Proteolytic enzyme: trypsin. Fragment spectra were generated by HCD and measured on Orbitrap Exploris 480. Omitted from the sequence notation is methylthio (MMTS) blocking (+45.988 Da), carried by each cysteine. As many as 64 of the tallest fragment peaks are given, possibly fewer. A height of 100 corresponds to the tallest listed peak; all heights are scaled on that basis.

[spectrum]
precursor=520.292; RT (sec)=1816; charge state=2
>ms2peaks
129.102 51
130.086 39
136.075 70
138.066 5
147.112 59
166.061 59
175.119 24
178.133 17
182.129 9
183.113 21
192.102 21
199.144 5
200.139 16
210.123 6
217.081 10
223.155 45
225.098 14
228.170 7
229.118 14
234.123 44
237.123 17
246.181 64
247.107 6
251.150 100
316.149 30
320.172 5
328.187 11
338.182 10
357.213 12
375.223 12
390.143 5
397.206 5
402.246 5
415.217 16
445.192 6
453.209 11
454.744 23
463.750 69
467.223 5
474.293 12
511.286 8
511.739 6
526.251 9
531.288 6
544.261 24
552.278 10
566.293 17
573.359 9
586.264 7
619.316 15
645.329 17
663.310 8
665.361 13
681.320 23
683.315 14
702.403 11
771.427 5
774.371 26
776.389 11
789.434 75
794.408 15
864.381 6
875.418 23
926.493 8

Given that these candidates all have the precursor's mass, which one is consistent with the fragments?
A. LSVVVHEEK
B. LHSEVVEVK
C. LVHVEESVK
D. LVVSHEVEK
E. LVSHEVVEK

The peptide is LHSEVVEVK (B). Series b and y, matched ions: 3 for A, 15 for B, 5 for C, 5 for D and 7 for E.

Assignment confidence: very strong, 99%
Peak annotations:
129.10: y1-H2O
130.09: y1-NH3
147.11: y1
199.14: internal VV
217.08: internal SE
223.16: a2
225.10: internal HS
228.17: y2-H2O
229.12: internal EV
246.18: y2
251.15: b2
316.15: internal SEV
320.17: b3-H2O
328.19: internal EVV
338.18: b3
357.21: y3-H2O
375.22: y3
415.22: internal SEVV
453.21: internal HSEV
454.74: y8-H2O^2
463.75: y8^2
467.22: b4
474.29: y4
511.29: parent-H2O^2
566.29: b5
573.36: y5
665.36: b6
702.40: y6
771.43: y7-H2O
776.39: b7-H2O
789.43: y7
794.41: b7
926.49: y8
Further peaks fit a co-eluting peptide: YTENENLR, charge 2, m/z 519.74; its peaks: y1 175.12, y3 402.25, y4 531.29, y5 645.33, y6 774.37, y7 875.42